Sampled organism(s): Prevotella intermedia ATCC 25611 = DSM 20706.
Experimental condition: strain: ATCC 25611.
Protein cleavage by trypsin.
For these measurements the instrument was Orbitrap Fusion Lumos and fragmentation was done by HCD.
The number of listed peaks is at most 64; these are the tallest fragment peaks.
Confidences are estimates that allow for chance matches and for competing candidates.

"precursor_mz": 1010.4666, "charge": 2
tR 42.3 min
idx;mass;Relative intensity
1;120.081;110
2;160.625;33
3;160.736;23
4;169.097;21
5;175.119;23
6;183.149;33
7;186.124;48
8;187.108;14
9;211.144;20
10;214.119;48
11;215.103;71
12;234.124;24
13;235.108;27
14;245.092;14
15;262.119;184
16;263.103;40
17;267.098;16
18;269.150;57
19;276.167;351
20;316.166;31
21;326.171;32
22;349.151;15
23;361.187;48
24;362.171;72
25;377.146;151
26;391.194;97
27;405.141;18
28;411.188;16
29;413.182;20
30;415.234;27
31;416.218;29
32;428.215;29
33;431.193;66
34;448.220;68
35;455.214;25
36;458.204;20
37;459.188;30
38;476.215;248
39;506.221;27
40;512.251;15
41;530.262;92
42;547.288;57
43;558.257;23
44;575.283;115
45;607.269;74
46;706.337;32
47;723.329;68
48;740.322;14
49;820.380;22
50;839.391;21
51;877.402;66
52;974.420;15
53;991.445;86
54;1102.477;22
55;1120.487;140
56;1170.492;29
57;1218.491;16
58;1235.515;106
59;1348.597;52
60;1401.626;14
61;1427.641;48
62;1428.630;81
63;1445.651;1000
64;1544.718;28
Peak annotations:
mz,ion
1445.65,y13
276.17,y2
476.22,b4
262.12,int FN
377.15,int DFN
1120.49,y10
575.28,b5
120.08,immonium F
1235.52,y11
391.19,y3
991.45,y9
1428.63,y13-NH3
607.27,y5
362.17,b3
215.10,b2
723.33,y13^2
448.22,a4
877.40,y8
547.29,a5
1348.60,y12
186.12,int NV-CO
214.12,int NV
361.19,int FNV
1427.64,y13-H2O
263.10,int DF
183.15,int PL-CO
706.34,y6
326.17,int PLD
459.19,b4-NH3
1544.72,y14
235.11,int DF-CO
506.22,y4
455.21,int PLDE
234.12,int FN-CO
175.12,y1
558.26,b5-NH3
1102.48,y10-H2O
820.38,y7
458.20,b4-H2O
211.14,int PL
1218.49,y11-NH3
974.42,y9-NH3
187.11,a2
Peptide candidates:
- VDFNVPLDENGNVTDDTR: 99%
PTMs: none
Molecular formula: C84H130N24O34
Mass error: +0.3 ppm
Intensity explained: 87%
Backbone bonds with an ion: 16 of 17
Protein: Phosphoglycerate kinase (pgk, A0A2D3L615)
Order taken from the database: V1-D2